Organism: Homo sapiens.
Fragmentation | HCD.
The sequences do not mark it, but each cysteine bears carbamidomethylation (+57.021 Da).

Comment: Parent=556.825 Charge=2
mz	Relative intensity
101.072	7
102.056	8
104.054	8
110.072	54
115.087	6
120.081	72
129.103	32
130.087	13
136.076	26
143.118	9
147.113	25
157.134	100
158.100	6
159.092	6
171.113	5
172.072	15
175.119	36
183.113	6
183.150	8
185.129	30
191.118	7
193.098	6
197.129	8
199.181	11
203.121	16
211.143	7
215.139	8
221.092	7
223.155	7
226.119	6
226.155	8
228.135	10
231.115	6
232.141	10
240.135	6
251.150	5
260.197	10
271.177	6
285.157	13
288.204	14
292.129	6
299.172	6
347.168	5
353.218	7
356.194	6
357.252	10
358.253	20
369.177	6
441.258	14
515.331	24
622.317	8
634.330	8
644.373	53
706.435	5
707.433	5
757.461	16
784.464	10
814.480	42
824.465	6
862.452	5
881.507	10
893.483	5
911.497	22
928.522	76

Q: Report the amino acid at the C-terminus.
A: R (arginine).

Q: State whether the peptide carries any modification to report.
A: No, nothing to report.

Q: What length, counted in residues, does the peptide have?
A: Length: 10 residues.

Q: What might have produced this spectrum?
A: ALNGLENILR - near certain

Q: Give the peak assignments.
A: {"a2": 157.134, "y8": 928.522, "y5": 644.373, "y7": 814.480, "y1": 175.119, "b2": 185.129, "y4": 515.331, "y8-NH3": 911.497, "y6": 757.461, "internal NG": 172.072, "y2": 288.204, "internal LNG": 285.157, "internal LN": 228.135, "internal GL-CO": 143.118, "imm E": 102.056, "b4": 356.194, "b3": 299.172, "a3": 271.177, "internal GL": 171.113}

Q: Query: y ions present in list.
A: y1, y2, y4, y5, y6, y7 and y8.

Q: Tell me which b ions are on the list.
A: b2, b3 and b4.

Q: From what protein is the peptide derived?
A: Importin subunit alpha-5 (KPNA1, P52294), residues 443 to 452; the same sequence is also encoded elsewhere (other genes: 2).

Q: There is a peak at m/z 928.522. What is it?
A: The ion observed at m/z 928.522 is y8. It represents the last 8 residues (NGLENILR), charge 1+.